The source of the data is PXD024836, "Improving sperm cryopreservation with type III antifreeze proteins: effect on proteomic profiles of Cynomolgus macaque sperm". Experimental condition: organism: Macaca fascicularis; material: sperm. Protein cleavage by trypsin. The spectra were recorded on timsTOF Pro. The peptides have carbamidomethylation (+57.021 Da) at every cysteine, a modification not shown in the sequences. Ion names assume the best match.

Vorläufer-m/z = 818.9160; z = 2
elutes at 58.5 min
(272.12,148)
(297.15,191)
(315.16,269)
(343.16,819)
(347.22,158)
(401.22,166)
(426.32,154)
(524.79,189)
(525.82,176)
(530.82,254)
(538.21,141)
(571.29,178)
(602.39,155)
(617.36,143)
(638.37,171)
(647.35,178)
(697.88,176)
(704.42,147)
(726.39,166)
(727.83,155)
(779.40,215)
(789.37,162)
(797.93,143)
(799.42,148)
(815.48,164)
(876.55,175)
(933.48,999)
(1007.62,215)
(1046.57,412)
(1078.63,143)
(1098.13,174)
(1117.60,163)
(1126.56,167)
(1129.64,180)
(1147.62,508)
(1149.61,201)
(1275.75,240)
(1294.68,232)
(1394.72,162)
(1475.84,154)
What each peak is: 315.16 a3 | 343.16 b3 | 401.22 y7-NH3 2+ | 602.39 y5 | 933.48 y8 | 1046.57 y9 | 1147.62 y10 | 1294.68 y11
Candidate: NEVFTIDDTLQTLK
Est. probability: 0.90
Formula: C72H117N17O26
Theoretical neutral mass: 1635.8356 Da
Precursor mass error: -11.1 ppm
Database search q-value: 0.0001
Termini: one end was not made by the enzyme
Residues the ladder does not order: N1-V3, D7-T9, L10-K14